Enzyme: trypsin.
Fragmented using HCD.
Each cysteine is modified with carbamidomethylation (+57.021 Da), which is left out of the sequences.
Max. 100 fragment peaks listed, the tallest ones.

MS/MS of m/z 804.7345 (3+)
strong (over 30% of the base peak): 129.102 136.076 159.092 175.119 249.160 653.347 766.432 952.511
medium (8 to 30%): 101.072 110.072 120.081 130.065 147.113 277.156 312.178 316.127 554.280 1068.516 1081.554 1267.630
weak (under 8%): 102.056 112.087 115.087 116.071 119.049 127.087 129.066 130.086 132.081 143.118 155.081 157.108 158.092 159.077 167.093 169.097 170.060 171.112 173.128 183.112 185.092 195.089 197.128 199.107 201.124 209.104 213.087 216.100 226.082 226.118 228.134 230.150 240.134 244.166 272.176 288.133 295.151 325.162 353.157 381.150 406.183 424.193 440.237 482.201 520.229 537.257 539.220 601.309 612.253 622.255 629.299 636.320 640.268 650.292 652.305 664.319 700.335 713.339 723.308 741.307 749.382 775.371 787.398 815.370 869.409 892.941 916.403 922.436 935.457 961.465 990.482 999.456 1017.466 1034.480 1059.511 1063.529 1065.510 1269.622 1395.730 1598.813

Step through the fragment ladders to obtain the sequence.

Neutral mass 2411.182 Da (precursor m/z 804.7345, 3+).

For the y series, read from the C-terminus and start from water plus a proton (19.018):
y1 175.119: +156.101 = R
y2 312.178: +137.059 = H
y3 440.237: +128.059 = Q
y4 554.280: +114.043 = N
y5 653.347: +99.067 = V
y6 766.432: +113.085 = L/I
y7 952.511: +186.079 = W
y8 1081.554: +129.043 = E
y9 1267.630: +186.076 = W
y10 1395.730: +128.100 = K
How far from the last y ion to MH+? 1016.46 = residues not identified by this step

The b-ion series, read from the N-terminus, with a start of 1.007 (one proton):
b2 277.156: +276.149 = possibly L/I + Y
b? 629.299: +352.143 = residues not identified by this step
b? 700.335: +71.036 = A
b? 815.370: +115.035 = D
b? 1017.466: +202.096 = possibly A + M, or T + T

Putting the steps together: [276.149 Da][352.143 Da]AD[202.096 Da]KWEWLVNQHR. This is not a full sequence. Each L may be isoleucine.

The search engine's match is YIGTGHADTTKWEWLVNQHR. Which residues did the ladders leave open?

276.149 = YI (calculated 276.147)
352.143 = GTGH (calculated 352.150)
202.096 = TT (calculated 202.095)
The whole peptide comes to 2411.177 Da, against 2411.182 measured.

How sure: secure
Marked peaks: 101.072 imm. Q, 102.056 imm. E, 110.072 imm. H, 112.087 imm. R-NH3, 136.076 imm. Y, 143.118 int. IG-CO, 157.108 y1-H2O, 158.092 y1-NH3, 159.077 int. GT, 159.092 imm. W, 167.093 int. GH-CO, 171.112 int. IG, 175.119 y1, 195.089 int. GH, 209.104 int. HA, 230.150 int. TK, 249.160 a2, 277.156 b2, 288.133 int. WE-CO, 295.151 y2-NH3, 312.178 y2, 316.127 int. WE, 353.157 int. GTGH, 381.150 int. GHAD, 440.237 y3, 537.257 y4-NH3, 554.280 y4, 601.309 a6, 629.299 b6, 636.320 y5-NH3, 653.347 y5, 700.335 b7, 766.432 y6, 815.370 b8, 952.511 y7, 999.456 b10-H2O, 1017.466 b10, 1059.511 y18-H2O^2+, 1068.516 y18^2+, 1081.554 y8, 1267.630 y9, 1395.730 y10